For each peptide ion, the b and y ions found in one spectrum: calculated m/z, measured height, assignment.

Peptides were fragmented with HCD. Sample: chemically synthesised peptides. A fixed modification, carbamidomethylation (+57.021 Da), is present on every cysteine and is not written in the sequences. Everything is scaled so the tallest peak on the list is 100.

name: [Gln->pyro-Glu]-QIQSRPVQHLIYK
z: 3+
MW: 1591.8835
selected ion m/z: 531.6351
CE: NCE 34
• (147.113 m/z, 51.0) (y1)
• (225.123 m/z, 25.0) (b2)
• (298.661 m/z, 6.0) (b5²⁺)
• (310.176 m/z, 90.0) (y2)
• (337.205 m/z, 22.0) (y5²⁺)
• (347.188 m/z, 1.0) (b6²⁺)
• (353.182 m/z, 37.0) (b3)
• (396.722 m/z, 3.0) (b7²⁺)
• (401.235 m/z, 3.0) (y6²⁺)
• (423.260 m/z, 37.0) (y3)
• (440.214 m/z, 2.0) (b4)
• (450.769 m/z, 1.0) (y7²⁺)
• (460.751 m/z, 3.0) (b8²⁺)
• (499.295 m/z, 12.0) (y8²⁺)
• (529.281 m/z, 100.0) (b9²⁺)
• (536.344 m/z, 32.0) (y4)
• (577.346 m/z, 12.0) (y9²⁺)
• (585.823 m/z, 55.0) (b10²⁺)
• (596.315 m/z, 32.0) (b5)
• (620.862 m/z, 72.0) (y10²⁺)
• (642.365 m/z, 16.0) (b11²⁺)
• (673.403 m/z, 30.0) (y5)
• (684.891 m/z, 36.0) (y11²⁺)
• (693.368 m/z, 1.0) (b6)
• (723.896 m/z, 3.0) (b12²⁺)
• (792.436 m/z, 27.0) (b7)
• (801.462 m/z, 8.0) (y6)
• (900.530 m/z, 2.0) (y7)
• (920.495 m/z, 52.0) (b8)
• (997.583 m/z, 6.0) (y8)
• (1057.554 m/z, 9.0) (b9)
• (1170.638 m/z, 1.0) (b10)

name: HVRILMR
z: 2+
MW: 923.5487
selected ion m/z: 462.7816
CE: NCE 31
• (175.119 m/z, 100.0) (y1)
• (237.135 m/z, 26.8) (b2)
• (306.159 m/z, 9.8) (y2)
• (310.206 m/z, 9.8) (b5²⁺)
• (344.718 m/z, 9.8) (y5²⁺)
• (375.726 m/z, 7.3) (b6²⁺)
• (393.236 m/z, 9.8) (b3)
• (394.252 m/z, 17.1) (y6²⁺)
• (419.243 m/z, 17.1) (y3)
• (506.320 m/z, 9.8) (b4)
• (532.328 m/z, 21.9) (y4)
• (619.404 m/z, 14.6) (b5)
• (688.429 m/z, 4.9) (y5)
• (750.444 m/z, 34.2) (b6)
• (787.497 m/z, 2.4) (y6)

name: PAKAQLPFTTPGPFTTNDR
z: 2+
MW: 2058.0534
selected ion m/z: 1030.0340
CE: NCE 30
• (169.097 m/z, 4.0) (b2)
• (175.119 m/z, 7.0) (y1)
• (297.192 m/z, 19.0) (b3)
• (368.229 m/z, 12.0) (b4)
• (404.189 m/z, 1.0) (y3)
• (496.288 m/z, 17.0) (b5)
• (505.237 m/z, 2.0) (y4)
• (606.284 m/z, 3.0) (y5)
• (609.372 m/z, 54.0) (b6)
• (706.425 m/z, 2.0) (b7)
• (725.852 m/z, 2.0) (y13²⁺)
• (850.405 m/z, 3.0) (y7)
• (853.493 m/z, 2.0) (b8)
• (907.427 m/z, 3.0) (y8)
• (945.989 m/z, 7.0) (y17²⁺)
• (954.541 m/z, 3.0) (b9)
• (981.508 m/z, 2.0) (y18²⁺)
• (1004.480 m/z, 34.0) (y9)
• (1055.588 m/z, 8.0) (b10)
• (1105.527 m/z, 10.0) (y10)
• (1206.575 m/z, 8.0) (y11)
• (1353.643 m/z, 5.0) (y12)
• (1450.696 m/z, 100.0) (y13)
• (1563.780 m/z, 12.0) (y14)
• (1691.839 m/z, 5.0) (y15)
• (1762.876 m/z, 4.0) (y16)

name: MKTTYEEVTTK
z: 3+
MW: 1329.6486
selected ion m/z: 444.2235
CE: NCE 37
• (147.113 m/z, 61.0) (y1)
• (175.108 m/z, 18.0) (y3²⁺)
• (181.099 m/z, 5.0) (b3²⁺)
• (224.642 m/z, 2.0) (y4²⁺)
• (248.160 m/z, 77.0) (y2)
• (260.143 m/z, 15.0) (b2)
• (313.154 m/z, 3.0) (b5²⁺)
• (349.208 m/z, 100.0) (y3)
• (361.190 m/z, 3.0) (b3)
• (435.216 m/z, 2.0) (y7²⁺)
• (448.277 m/z, 37.0) (y4)
• (462.238 m/z, 8.0) (b4)
• (542.255 m/z, 2.0) (b9²⁺)
• (577.319 m/z, 34.0) (y5)
• (625.301 m/z, 5.0) (b5)
• (706.362 m/z, 19.0) (y6)
• (754.344 m/z, 3.0) (b6)
• (869.425 m/z, 4.0) (y7)
• (883.387 m/z, 2.0) (b7)
• (970.473 m/z, 3.0) (y8)
• (1071.520 m/z, 2.0) (y9)

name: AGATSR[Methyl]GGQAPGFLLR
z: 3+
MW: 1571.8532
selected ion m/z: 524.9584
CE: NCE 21
• (129.066 m/z, 8.0) (b2)
• (200.103 m/z, 7.0) (b3)
• (288.203 m/z, 1.0) (y2)
• (301.151 m/z, 4.0) (b4)
• (351.719 m/z, 100.0) (y6²⁺)
• (387.237 m/z, 14.0) (y7²⁺)
• (400.704 m/z, 25.0) (b9²⁺)
• (401.287 m/z, 2.0) (y3)
• (436.223 m/z, 61.0) (b10²⁺)
• (484.749 m/z, 6.0) (b11²⁺)
• (513.260 m/z, 7.0) (b12²⁺)
• (548.355 m/z, 3.0) (y4)
• (586.794 m/z, 1.0) (b13²⁺)
• (593.346 m/z, 4.0) (y11²⁺)
• (605.377 m/z, 15.0) (y5)
• (636.862 m/z, 21.0) (y12²⁺)
• (643.336 m/z, 3.0) (b14²⁺)
• (672.342 m/z, 4.0) (b8)
• (687.386 m/z, 41.0) (y13²⁺)
• (702.430 m/z, 93.0) (y6)
• (722.905 m/z, 19.0) (y14²⁺)
• (751.415 m/z, 16.0) (y15²⁺)
• (773.467 m/z, 9.0) (y7)
• (800.401 m/z, 13.0) (b9)
• (871.438 m/z, 45.0) (b10)

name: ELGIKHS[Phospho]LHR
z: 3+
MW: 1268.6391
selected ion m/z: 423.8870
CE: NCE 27
• (156.593 m/z, 4.0) (y2²⁺)
• (175.119 m/z, 42.0) (y1)
• (213.135 m/z, 5.0) (y3²⁺)
• (243.134 m/z, 9.0) (b2)
• (296.634 m/z, 3.0) (y4²⁺)
• (300.155 m/z, 3.0) (b3)
• (312.178 m/z, 24.0) (y2)
• (365.163 m/z, 19.0) (y5²⁺)
• (425.262 m/z, 16.0) (y3)
• (429.211 m/z, 35.0) (y6²⁺)
• (485.753 m/z, 7.0) (y7²⁺)
• (514.263 m/z, 100.0) (y8²⁺)
• (548.271 m/z, 2.0) (b9²⁺)
• (570.806 m/z, 9.0) (y9²⁺)
• (592.260 m/z, 11.0) (y4)
• (857.414 m/z, 2.0) (y6)

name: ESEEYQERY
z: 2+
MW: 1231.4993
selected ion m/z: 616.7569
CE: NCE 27
• (182.081 m/z, 8.0) (y1)
• (217.082 m/z, 13.0) (b2)
• (298.145 m/z, 1.0) (y4²⁺)
• (338.182 m/z, 27.0) (y2)
• (346.124 m/z, 10.0) (b3)
• (379.677 m/z, 7.0) (y5²⁺)
• (444.198 m/z, 2.0) (y6²⁺)
• (467.225 m/z, 51.0) (y3)
• (475.167 m/z, 7.0) (b4)
• (508.720 m/z, 4.0) (y7²⁺)
• (526.220 m/z, 3.0) (b8²⁺)
• (552.236 m/z, 4.0) (y8²⁺)
• (595.283 m/z, 87.0) (y4)
• (638.230 m/z, 2.0) (b5)
• (758.347 m/z, 100.0) (y5)
• (766.289 m/z, 2.0) (b6)
• (887.389 m/z, 53.0) (y6)
• (1016.432 m/z, 33.0) (y7)
• (1051.433 m/z, 2.0) (b8)
• (1103.464 m/z, 7.0) (y8)

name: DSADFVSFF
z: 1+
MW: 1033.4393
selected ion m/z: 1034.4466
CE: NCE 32
• (166.086 m/z, 5.0) (y1)
• (203.066 m/z, 24.0) (b2)
• (274.103 m/z, 40.0) (b3)
• (313.155 m/z, 15.0) (y2)
• (389.130 m/z, 100.0) (b4)
• (536.199 m/z, 54.0) (b5)
• (635.267 m/z, 11.0) (b6)
• (722.299 m/z, 6.0) (b7)

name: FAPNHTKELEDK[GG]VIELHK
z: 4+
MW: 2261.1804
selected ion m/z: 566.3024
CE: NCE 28
• (147.113 m/z, 5.0) (y1)
• (219.113 m/z, 17.0) (b2)
• (284.172 m/z, 3.0) (y2)
• (397.256 m/z, 3.0) (y3)
• (490.798 m/z, 2.0) (y7²⁺)
• (526.298 m/z, 5.0) (y4)
• (548.311 m/z, 2.0) (y8²⁺)
• (565.981 m/z, 12.0) (y13³⁺)
• (611.667 m/z, 4.0) (y14³⁺)
• (612.833 m/z, 2.0) (y9²⁺)
• (639.382 m/z, 11.0) (y5)
• (649.681 m/z, 5.0) (y15³⁺)
• (669.375 m/z, 2.0) (y10²⁺)
• (682.032 m/z, 100.0) (y16³⁺)
• (705.711 m/z, 13.0) (y17³⁺)
• (706.032 m/z, 18.0) (b17³⁺)
• (733.896 m/z, 1.0) (y11²⁺)
• (738.451 m/z, 5.0) (y6)
• (762.876 m/z, 2.0) (b12²⁺)
• (797.944 m/z, 2.0) (y12²⁺)
• (848.467 m/z, 4.0) (y13²⁺)
• (916.997 m/z, 6.0) (y14²⁺)
• (974.018 m/z, 2.0) (y15²⁺)

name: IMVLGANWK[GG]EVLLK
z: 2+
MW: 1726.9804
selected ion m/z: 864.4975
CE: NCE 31
• (147.113 m/z, 15.0) (y1)
• (245.132 m/z, 100.0) (b2)
• (260.197 m/z, 14.0) (y2)
• (344.200 m/z, 75.0) (b3)
• (373.281 m/z, 19.0) (y3)
• (457.284 m/z, 6.0) (b4)
• (472.349 m/z, 11.0) (y4)
• (514.306 m/z, 3.0) (b5)
• (515.308 m/z, 4.0) (y7²⁺)
• (572.330 m/z, 4.0) (y8²⁺)
• (585.343 m/z, 4.0) (b6)
• (601.392 m/z, 13.0) (y5)
• (607.848 m/z, 3.0) (y9²⁺)
• (628.826 m/z, 3.0) (b10²⁺)
• (636.359 m/z, 19.0) (y10²⁺)
• (678.361 m/z, 3.0) (b11²⁺)
• (692.901 m/z, 45.0) (y11²⁺)
• (699.386 m/z, 3.0) (b7)
• (734.903 m/z, 2.0) (b12²⁺)
• (742.435 m/z, 34.0) (y12²⁺)
• (807.955 m/z, 20.0) (y13²⁺)
• (843.530 m/z, 19.0) (y6)
• (885.465 m/z, 5.0) (b8)
• (1029.609 m/z, 20.0) (y7)
• (1127.603 m/z, 4.0) (b9)
• (1143.652 m/z, 31.0) (y8)
• (1214.689 m/z, 23.0) (y9)
• (1256.646 m/z, 4.0) (b10)
• (1271.711 m/z, 96.0) (y10)
• (1355.714 m/z, 6.0) (b11)
• (1384.795 m/z, 39.0) (y11)
• (1468.798 m/z, 3.0) (b12)
• (1483.863 m/z, 19.0) (y12)

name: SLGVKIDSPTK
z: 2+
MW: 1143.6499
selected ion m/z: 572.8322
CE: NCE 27
• (147.113 m/z, 23.1) (y1)
• (201.123 m/z, 30.8) (b2)
• (258.145 m/z, 46.1) (b3)
• (345.213 m/z, 15.4) (y3)
• (357.213 m/z, 23.1) (b4)
• (394.729 m/z, 7.7) (y7²⁺)
• (432.245 m/z, 69.2) (y4)
• (444.263 m/z, 7.7) (y8²⁺)
• (472.774 m/z, 100.0) (y9²⁺)
• (529.316 m/z, 15.4) (y10²⁺)
• (547.272 m/z, 15.4) (y5)
• (660.356 m/z, 30.8) (y6)
• (713.419 m/z, 38.5) (b7)
• (788.451 m/z, 38.5) (y7)
• (800.451 m/z, 7.7) (b8)
• (944.541 m/z, 30.8) (y9)
• (998.552 m/z, 7.7) (b10)

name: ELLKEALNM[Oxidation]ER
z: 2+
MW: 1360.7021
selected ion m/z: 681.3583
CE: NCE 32
• (175.119 m/z, 13.0) (y1)
• (243.134 m/z, 67.0) (b2)
• (304.162 m/z, 5.0) (y2)
• (356.218 m/z, 7.0) (b3)
• (451.197 m/z, 4.0) (y3)
• (484.313 m/z, 5.0) (b4)
• (503.753 m/z, 50.0) (y8²⁺)
• (560.295 m/z, 32.0) (y9²⁺)
• (565.240 m/z, 19.0) (y4)
• (613.356 m/z, 12.0) (b5)
• (616.837 m/z, 8.0) (y10²⁺)
• (678.324 m/z, 24.0) (y5)
• (684.393 m/z, 7.0) (b6)
• (749.361 m/z, 61.0) (y6)
• (878.404 m/z, 100.0) (y7)
• (1006.499 m/z, 42.0) (y8)
• (1058.555 m/z, 1.0) (b9)
• (1119.583 m/z, 14.0) (y9)
• (1187.598 m/z, 2.0) (b10)

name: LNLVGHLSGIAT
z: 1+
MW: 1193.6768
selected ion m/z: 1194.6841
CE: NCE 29
• (228.134 m/z, 11.0) (b2)
• (341.218 m/z, 13.0) (b3)
• (440.287 m/z, 4.0) (b4)
• (448.240 m/z, 2.0) (y5)
• (497.308 m/z, 3.0) (b5)
• (561.324 m/z, 6.0) (y6)
• (634.367 m/z, 85.0) (b6)
• (698.383 m/z, 30.0) (y7)
• (747.451 m/z, 96.0) (b7)
• (755.405 m/z, 41.0) (y8)
• (834.483 m/z, 44.0) (b8)
• (854.473 m/z, 12.0) (y9)
• (891.505 m/z, 49.0) (b9)
• (967.557 m/z, 7.0) (y10)
• (1004.589 m/z, 100.0) (b10)
• (1075.626 m/z, 71.0) (b11)
• (1081.600 m/z, 3.0) (y11)